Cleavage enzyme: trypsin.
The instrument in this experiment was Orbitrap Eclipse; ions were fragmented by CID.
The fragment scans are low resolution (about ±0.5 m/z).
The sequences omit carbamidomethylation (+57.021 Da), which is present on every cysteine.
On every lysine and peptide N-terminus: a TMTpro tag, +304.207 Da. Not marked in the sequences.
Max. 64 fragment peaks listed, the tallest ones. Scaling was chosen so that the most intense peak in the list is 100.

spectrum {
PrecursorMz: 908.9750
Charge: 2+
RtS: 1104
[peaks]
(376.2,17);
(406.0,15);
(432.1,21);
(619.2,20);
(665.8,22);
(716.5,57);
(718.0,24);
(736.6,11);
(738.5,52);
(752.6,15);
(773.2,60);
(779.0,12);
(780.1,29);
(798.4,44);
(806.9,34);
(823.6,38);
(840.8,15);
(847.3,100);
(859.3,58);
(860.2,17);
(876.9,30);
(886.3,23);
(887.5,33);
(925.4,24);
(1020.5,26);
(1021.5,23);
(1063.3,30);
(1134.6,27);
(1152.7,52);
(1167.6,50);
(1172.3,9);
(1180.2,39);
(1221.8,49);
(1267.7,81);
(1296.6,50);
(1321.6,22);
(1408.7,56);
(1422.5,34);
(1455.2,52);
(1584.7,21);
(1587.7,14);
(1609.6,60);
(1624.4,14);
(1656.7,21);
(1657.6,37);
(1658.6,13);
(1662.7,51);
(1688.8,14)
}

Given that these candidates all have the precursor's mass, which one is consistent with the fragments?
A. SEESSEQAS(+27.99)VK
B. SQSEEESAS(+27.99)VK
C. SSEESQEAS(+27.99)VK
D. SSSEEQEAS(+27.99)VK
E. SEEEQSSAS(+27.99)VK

Answer: E

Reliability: 0.90
Ions assigned: y3+ = 665.8 | y4+ = 736.6 | y5+ = 823.6 | y8+ = 1167.6 | y9+ = 1296.6 | b8+ = 1152.7 | b9+ = 1267.7 | b8-H2O+ = 1134.6